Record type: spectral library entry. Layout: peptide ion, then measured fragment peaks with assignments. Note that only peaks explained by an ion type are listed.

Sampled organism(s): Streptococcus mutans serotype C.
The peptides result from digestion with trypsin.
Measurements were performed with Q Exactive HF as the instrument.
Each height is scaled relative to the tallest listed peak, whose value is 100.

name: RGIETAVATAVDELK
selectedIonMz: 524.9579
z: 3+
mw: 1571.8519
msms:
  129.102: 7  # y1-H2O
  130.087: 7  # y1-NH3
  143.118: 5  # internal GI-CO
  145.097: 13  # internal TA-CO
  147.113: 10  # y1
  155.082: 6  # internal TA-H2O
  171.113: 4  # internal GI
  173.092: 12  # internal TA
  215.103: 5  # internal VD
  245.077: 7  # internal DE
  260.197: 16  # y2
  270.150: 6  # b5-H2O^2
  286.140: 4  # internal AVD
  305.669: 5  # b6-H2O^2
  314.674: 3  # b6^2
  327.214: 3  # b3
  344.146: 8  # internal VDE
  358.160: 3  # internal DEL
  371.231: 7  # y3-H2O
  387.187: 3  # internal TAVD
  389.239: 7  # y3
  414.726: 3  # y8-H2O^2
  456.254: 12  # b4
  504.266: 18  # y4
  529.307: 3  # a5
  539.293: 21  # b5-H2O
  557.304: 28  # b5
  600.346: 35  # a6
  603.334: 31  # y5
  610.330: 4  # b6-H2O
  611.313: 3  # b6-NH3
  628.341: 100  # b6
  674.371: 31  # y6
  699.413: 26  # a7
  727.409: 44  # b7
  775.419: 29  # y7
  798.447: 16  # b8
  828.447: 16  # y8-H2O
  846.455: 27  # y8
  881.480: 7  # b9-H2O
  927.511: 5  # y9-H2O
  945.526: 4  # y9
  970.527: 1  # b10
Estimated probability: 99%

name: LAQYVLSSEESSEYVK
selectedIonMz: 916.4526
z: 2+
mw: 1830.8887
msms:
  129.103: 13  # y1-H2O
  136.076: 32  # imm. Y
  147.113: 11  # y1
  157.134: 18  # a2
  185.129: 18  # b2
  246.180: 10  # y2
  313.187: 100  # b3
  363.165: 16  # internal AQY
  391.200: 10  # internal QYV
  409.244: 28  # y3
  448.256: 32  # a4
  476.251: 38  # b4
  538.284: 12  # y4
  575.318: 13  # b5
  625.321: 15  # y5
  712.346: 18  # y6
  841.397: 13  # y7
  970.426: 14  # y8
  1057.456: 37  # y9
  1144.494: 67  # y10
  1257.572: 60  # y11
  1356.655: 11  # y12
Estimated probability: 99%